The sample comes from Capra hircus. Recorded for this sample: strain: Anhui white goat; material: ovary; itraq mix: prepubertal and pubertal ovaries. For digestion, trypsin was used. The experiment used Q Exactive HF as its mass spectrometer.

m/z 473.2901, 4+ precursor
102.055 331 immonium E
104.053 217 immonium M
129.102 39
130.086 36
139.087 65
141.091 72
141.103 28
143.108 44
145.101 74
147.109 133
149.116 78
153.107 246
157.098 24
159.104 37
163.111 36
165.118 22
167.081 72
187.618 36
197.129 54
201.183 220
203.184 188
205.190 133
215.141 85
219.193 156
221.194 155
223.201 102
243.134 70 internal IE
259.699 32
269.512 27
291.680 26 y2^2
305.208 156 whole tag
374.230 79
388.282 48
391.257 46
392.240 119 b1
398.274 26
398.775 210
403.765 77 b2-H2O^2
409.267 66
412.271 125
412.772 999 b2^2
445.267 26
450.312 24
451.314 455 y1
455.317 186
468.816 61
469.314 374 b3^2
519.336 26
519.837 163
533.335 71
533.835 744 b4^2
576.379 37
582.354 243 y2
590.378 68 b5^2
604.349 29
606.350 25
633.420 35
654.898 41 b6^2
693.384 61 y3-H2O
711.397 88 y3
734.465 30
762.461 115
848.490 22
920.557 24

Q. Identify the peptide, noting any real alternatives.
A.
* [iTRAQ8plex]-SK[iTRAQ8plex]IEIEMK[iTRAQ8plex], probability 0.99

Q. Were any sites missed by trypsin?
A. Missed cleavages: 1; C-terminal to K2.